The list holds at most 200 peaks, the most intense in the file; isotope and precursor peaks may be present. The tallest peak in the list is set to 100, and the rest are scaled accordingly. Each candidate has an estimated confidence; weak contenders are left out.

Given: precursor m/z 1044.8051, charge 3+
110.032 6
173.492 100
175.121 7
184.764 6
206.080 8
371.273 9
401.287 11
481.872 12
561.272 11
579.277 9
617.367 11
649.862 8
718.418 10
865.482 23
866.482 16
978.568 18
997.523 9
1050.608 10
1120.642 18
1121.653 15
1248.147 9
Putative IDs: {"VYQTSPTDEDEEDEESSAAALFTSELLR": "probable, 90%"}
Molecular formula: C132H202N32O56; Mass error: -0.2 ppm; Bonds covered: 8 of 27; Taxon: Homo sapiens; Observed mass: 3131.393 Da; Order not fixed by the main ion series: V1-S5, P6-A18, S24-E25
Marked peaks: 865.48: y7, 978.57: y8, 1120.64: y10, 866.48: y7 iso1, 1121.65: y10 iso1, 617.37: y5, 401.29: y3, 561.27: b5-H2O, 718.42: y6, 579.28: b5, 175.12: y1

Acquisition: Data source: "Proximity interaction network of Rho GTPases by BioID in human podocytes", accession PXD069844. Sample origin: Homo sapiens. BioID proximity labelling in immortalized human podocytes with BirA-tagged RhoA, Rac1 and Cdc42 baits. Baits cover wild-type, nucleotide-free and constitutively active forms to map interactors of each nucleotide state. Recorded for this sample: material: immortalized podocytes, streptavidin pulldown; treatment: BioID bait Rac1; genotype: nucleotide-free mutant. Digest: trypsin. Instrument of acquisition: Orbitrap Fusion.